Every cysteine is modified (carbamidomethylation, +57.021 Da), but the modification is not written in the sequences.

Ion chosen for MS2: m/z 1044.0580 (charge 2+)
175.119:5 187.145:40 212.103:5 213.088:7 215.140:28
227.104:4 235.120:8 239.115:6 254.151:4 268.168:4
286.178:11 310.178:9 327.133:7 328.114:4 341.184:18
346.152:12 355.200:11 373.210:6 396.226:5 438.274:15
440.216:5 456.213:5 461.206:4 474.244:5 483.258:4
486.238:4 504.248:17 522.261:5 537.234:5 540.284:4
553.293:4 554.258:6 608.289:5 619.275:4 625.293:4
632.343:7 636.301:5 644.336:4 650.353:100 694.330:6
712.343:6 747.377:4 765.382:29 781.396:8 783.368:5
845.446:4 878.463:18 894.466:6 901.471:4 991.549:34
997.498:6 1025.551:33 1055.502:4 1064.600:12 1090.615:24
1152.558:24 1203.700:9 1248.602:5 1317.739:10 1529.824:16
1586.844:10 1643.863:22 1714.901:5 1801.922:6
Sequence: TLASAGGPDNLVLLDPDKYK (prob. 0.99)
Elemental formula: C93H151N23O31 | Theoretical neutral mass: 2086.0946 Da | Backbone bonds with an ion: 16 of 19 | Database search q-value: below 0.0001 | From protein: Alpha-adducin (ADD1, A0A6J2DE88) | Observed mass: 2086.101 Da | Order not shown by the fragments: T1-L2, P8-D9, Y19-K20
Peak labels: a(2) at 187.145; internal-GGP at 212.103; internal-PD at 213.088; b(2) at 215.140; b(3)-18 at 268.168; b(3) at 286.178; y(2) at 310.178; internal-PDN at 327.133; internal-DPD at 328.114; internal-PDK at 341.184; b(4)-18 at 355.200; b(4) at 373.210; y(3) at 438.274; internal-PDNL at 440.216; internal-DPDK at 456.213; b(6)-18 at 483.258; internal-PDKY at 504.248; b(7)-18 at 540.284; y(4) at 553.293; y(5)-18 at 632.343; y(5) at 650.353; y(6)-18 at 747.377; y(6) at 765.382; y(7) at 878.463; y(17)^2 at 901.471; y(8) at 991.549; b(11) at 997.498; y(9) at 1090.615; y(10) at 1203.700; y(11) at 1317.739; y(13) at 1529.824; y(14) at 1586.844; y(15) at 1643.863; y(16) at 1714.901; y(17) at 1801.922

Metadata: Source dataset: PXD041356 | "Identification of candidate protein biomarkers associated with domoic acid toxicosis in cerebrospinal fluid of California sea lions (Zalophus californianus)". Biological source: Zalophus californianus. Conditions of this sample: material: cerebrospinal fluid; setting: stranded animals in rehabilitation, collected post-mortem. The digest was prepared with trypsin. Tandem mass spectra were obtained on Orbitrap Fusion Lumos.